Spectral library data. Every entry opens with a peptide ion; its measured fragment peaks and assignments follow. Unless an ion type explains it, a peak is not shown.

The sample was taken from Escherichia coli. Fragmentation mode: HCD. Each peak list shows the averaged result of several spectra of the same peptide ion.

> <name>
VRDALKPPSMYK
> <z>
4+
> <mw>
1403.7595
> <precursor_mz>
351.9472
104.053, 36 Imm-M
112.087, 8 Imm-R-NH3
120.080, 27 b2-NH3++
129.102, 100 y1-H2O+
130.086, 30 y1-NH3+
136.075, 17 Imm-Y
147.113, 48 y1+
186.105, 6 b3++
239.149, 13 b2-NH3+
310.175, 26 y2+
371.200, 23 b3+
390.738, 17 b7++
441.217, 7 y3+
442.238, 11 b4+
528.249, 6 y4+
555.316, 11 b5+
566.293, 8 y10-H2O++
625.297, 6 y5+
683.416, 9 b6+
722.352, 10 y6+
$$$$
Probability: 99%

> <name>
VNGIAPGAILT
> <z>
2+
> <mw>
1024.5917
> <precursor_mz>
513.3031
169.097, 14 AP internal
171.113, 8 GI internal
172.072, 14 NG internal
197.092, 13 b2-NH3+
199.181, 14 IL-CO internal
214.119, 31 b2+
215.139, 31 y2-H2O+
227.176, 11 IL internal
233.150, 75 y2+
271.140, 46 b3+
285.156, 30 NGI internal
297.156, 23 APGA internal
356.193, 31 NGIA internal
356.231, 11 a4+
384.226, 11 b4+
427.270, 8 a5+
437.251, 7 b5-H2O+
452.287, 40 PGAIL internal
455.261, 17 b5+
553.334, 18 y6-H2O+
571.345, 28 y6+
592.313, 14 b7-NH3+
609.336, 25 b7+
624.372, 14 y7-H2O+
652.380, 13 a8+
662.361, 21 b8-H2O+
663.349, 31 b8-NH3+
680.373, 100 b8+
765.463, 13 a9+
775.449, 19 b9-H2O+
776.436, 25 b9-NH3+
793.457, 53 b9+
$$$$
Probability: 99%

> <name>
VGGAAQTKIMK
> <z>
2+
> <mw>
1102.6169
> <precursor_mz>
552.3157
84.045, 22 Imm-Q-NH3
84.081, 60 Imm-K-NH3
86.097, 95 Imm-L/I
101.072, 22 Imm-Q
104.053, 18 Imm-M
129.066, 19 GA internal
129.102, 100 a2+
130.087, 29 y1-NH3+
147.113, 57 y1+
157.097, 23 b2+
186.088, 37 GGA internal
186.124, 6 a3+
214.119, 29 b3+
230.150, 8 TK internal
257.125, 18 GGAA internal
257.161, 17 a4+
278.154, 24 y2+
285.157, 14 b4+
391.238, 10 y3+
410.242, 10 y7++
445.761, 8 y8++
474.270, 21 y9++
502.782, 51 y10++
519.333, 8 y4+
620.382, 17 y5+
731.412, 8 y6-NH3+
748.439, 13 y6+
819.476, 23 y7+
826.477, 8 b9+
947.531, 11 y9+
1004.556, 25 y10+
$$$$
Probability: 99%